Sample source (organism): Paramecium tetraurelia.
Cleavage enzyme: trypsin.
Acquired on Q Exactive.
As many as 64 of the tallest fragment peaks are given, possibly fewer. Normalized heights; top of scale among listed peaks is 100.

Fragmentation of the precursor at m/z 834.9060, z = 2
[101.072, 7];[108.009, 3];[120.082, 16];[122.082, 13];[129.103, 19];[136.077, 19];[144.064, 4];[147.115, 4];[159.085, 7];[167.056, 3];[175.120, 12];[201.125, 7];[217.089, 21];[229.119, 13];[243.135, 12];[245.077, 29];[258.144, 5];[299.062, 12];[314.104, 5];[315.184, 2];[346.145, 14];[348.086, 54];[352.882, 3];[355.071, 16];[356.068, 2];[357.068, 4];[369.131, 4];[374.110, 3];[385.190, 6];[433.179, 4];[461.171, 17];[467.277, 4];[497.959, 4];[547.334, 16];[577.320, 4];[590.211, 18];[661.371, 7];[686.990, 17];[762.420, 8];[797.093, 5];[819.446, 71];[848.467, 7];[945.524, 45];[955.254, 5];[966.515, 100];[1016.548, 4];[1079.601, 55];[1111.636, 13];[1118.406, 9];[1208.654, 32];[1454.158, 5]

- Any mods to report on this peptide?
  No modification to report.

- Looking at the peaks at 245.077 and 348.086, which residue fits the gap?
  They sit 103.009 apart, and that matches cysteine (C) (residue mass 103.009).

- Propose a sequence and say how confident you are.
  DECLELFGTNPFKR [0.99]

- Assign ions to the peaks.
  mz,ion
175.12,y1
547.33,y4
661.37,y5
762.42,y6
819.45,y7
966.52,y8
1079.60,y9
1208.65,y10
245.08,b2
348.09,b3
461.17,b4
590.21,b5
243.14,internal LE
346.15,internal ECL
120.08,F immonium

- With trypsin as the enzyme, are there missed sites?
  1, after K13.

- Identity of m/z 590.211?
  m/z 590.211 is identified as b5, representing the first 5 residues (DECLE), charge 1+.

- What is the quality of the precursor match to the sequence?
  theoretical_mz=834.9061; error=-0.2 ppm.

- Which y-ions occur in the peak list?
  y1, y4, y5, y6, y7, y8, y9 and y10.